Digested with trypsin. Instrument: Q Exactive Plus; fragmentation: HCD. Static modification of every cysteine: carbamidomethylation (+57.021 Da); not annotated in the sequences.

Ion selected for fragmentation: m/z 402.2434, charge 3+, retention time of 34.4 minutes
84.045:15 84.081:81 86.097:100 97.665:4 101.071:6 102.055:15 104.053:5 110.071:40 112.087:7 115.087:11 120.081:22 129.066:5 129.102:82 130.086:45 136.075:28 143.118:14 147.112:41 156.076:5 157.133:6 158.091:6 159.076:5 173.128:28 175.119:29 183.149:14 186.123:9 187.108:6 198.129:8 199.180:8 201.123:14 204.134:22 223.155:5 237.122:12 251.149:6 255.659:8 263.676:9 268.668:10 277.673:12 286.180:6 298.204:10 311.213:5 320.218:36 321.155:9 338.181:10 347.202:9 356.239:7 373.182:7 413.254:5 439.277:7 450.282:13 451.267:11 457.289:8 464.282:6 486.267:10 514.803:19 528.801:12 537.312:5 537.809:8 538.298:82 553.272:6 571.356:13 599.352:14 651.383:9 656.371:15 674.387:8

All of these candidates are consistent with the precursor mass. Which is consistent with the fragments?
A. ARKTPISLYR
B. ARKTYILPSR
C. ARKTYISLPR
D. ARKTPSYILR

A; ARKTPISLYR. Number of matched b and y ions: 8 for A, 3 for B, 3 for C and 5 for D.

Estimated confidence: firm
Fragment assignments: {"y1+": 175.119, "y2+": 338.181, "y3+": 451.267, "y4+": 538.298, "y5+": 651.383, "b3+": 356.239, "b4+": 457.289, "b5++": 277.673, "y1-NH3+": 158.091, "y2-NH3+": 321.155, "b4-H2O+": 439.277, "b5-NH3+": 537.312, "b5-H2O++": 268.668, "immonium K-NH3": 84.081, "immonium L/I": 86.097, "immonium R-NH3": 112.087, "immonium Y": 136.075}